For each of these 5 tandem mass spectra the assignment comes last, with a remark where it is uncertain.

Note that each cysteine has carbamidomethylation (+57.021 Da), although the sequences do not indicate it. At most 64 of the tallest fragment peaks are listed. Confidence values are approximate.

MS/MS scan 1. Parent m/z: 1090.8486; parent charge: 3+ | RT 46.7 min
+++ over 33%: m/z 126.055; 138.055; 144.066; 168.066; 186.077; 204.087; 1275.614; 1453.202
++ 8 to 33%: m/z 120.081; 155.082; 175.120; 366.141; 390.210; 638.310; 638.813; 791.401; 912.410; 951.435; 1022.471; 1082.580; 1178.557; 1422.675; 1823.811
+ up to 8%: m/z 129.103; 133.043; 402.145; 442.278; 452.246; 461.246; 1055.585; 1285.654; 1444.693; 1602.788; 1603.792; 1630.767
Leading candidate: VSVRPLAQCAPGSCFPGVACTQTASGAR with O-linked sugar of composition HexNAc1Hex1 (+365.132 Da) (unlocalised) (confidence 90%)
Identified fragments:
120.081 imm F
133.043 imm C(cam)
138.055 oxonium HexNAc fragment
144.066 oxonium HexNAc fragment
155.082 internal PG
168.066 oxonium HexNAc-2H2O
175.120 y1
186.077 oxonium HexNAc-H2O
204.087 oxonium HexNAc
366.141 oxonium HexHexNAc
390.210 y4
402.145 internal PGSC
442.278 b4
461.246 y5
638.310 y13^2
638.813 y13^2 isotope
791.401 y8
912.410 y18^2
951.435 y9
1022.471 y10
1082.580 b10
1178.557 y12
1275.614 y13
1422.675 y14
1453.202 Y0^2
1602.788 a15
1603.792 a15 isotope
1630.767 b15
1823.811 y18

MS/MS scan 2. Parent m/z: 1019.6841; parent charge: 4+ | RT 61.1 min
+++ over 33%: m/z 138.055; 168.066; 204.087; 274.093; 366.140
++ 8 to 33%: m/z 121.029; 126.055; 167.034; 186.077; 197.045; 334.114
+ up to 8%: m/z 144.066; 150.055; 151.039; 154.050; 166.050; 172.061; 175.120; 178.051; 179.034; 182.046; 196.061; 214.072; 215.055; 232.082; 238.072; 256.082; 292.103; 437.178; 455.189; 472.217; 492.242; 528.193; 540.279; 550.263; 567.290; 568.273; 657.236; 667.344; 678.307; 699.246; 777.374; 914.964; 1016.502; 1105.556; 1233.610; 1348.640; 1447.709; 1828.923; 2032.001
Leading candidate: unassigned

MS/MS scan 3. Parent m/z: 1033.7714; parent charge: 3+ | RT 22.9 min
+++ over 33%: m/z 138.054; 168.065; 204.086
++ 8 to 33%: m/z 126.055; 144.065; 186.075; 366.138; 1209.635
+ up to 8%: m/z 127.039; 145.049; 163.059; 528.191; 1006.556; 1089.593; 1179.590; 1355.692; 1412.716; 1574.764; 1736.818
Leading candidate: not identified

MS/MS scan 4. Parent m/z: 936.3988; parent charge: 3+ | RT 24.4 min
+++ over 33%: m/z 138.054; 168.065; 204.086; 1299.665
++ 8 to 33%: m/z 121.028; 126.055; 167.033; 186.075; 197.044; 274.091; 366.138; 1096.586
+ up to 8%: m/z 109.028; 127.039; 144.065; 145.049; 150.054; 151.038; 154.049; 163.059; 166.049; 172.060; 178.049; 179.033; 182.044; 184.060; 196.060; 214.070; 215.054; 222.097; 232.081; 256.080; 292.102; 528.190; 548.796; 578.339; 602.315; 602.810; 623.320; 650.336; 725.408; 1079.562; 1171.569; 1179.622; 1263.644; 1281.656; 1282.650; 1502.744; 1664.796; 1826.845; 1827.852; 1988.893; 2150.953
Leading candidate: N[Glycan:HexNAc3Hex5NeuAc1]GSLFAFRGK (confidence 90%)
Modifications: an N-glycan of composition HexNAc3Hex5NeuAc1 on N1
Elemental formula: C115H183N19O61
Error: -2.0 ppm
Bond coverage: 2 of 9
Source protein: Vitronectin (VTN, F6V881)
Residues whose order the peaks leave open: N1-L4, A6-K10
Identified fragments:
138.054 oxonium HexNAc fragment
144.065 oxonium HexNAc fragment
168.065 oxonium HexNAc-2H2O
186.075 oxonium HexNAc-H2O
204.086 oxonium HexNAc
274.091 oxonium NeuAc-H2O
292.102 oxonium NeuAc
366.138 oxonium HexHexNAc
528.190 oxonium Hex2HexNAc
548.796 Y0^2
578.339 y5
650.336 Y1^2
725.408 y6
1096.586 Y0
1299.665 Y1
1502.744 Y2
1664.796 Y3
1826.845 Y4
1827.852 Y4 isotope
1988.893 Y5

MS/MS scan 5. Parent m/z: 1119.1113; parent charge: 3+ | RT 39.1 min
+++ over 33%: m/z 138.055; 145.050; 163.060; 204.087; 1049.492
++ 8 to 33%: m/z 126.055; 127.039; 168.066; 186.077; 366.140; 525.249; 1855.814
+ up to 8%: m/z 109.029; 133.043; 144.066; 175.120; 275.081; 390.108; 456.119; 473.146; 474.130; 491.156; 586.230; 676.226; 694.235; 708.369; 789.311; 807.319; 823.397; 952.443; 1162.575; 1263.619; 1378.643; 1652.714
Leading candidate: CN[Glycan:HexNAc2Hex8]DTIPEDYEIQR (confidence 90%)
Modifications: an N-glycan of composition HexNAc2Hex8 on N2
Elemental formula: C132H211N21O77S
Error: +4.7 ppm
Bond coverage: 8 of 12
Source protein: Cartilage oligomeric matrix protein (COMP, F6U3D3)
Residues whose order the peaks leave open: C1-N2, Y9-Q12
Identified fragments:
133.043 a1
138.055 oxonium HexNAc fragment
144.066 oxonium HexNAc fragment
168.066 oxonium HexNAc-2H2O
175.120 y1
186.077 oxonium HexNAc-H2O
204.087 oxonium HexNAc
275.081 b2
366.140 oxonium HexHexNAc
390.108 b3
473.146 b4-18
474.130 b4-17
491.156 b4
525.249 y8^2
586.230 b5-18
708.369 y5
823.397 y6
952.443 y7
1049.492 y8
1162.575 y9
1263.619 y10
1378.643 y11
1652.714 Y0
1855.814 Y1

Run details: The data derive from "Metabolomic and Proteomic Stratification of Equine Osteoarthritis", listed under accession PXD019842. Species: Equus caballus. The protease used was trypsin. For these measurements the instrument was Q Exactive.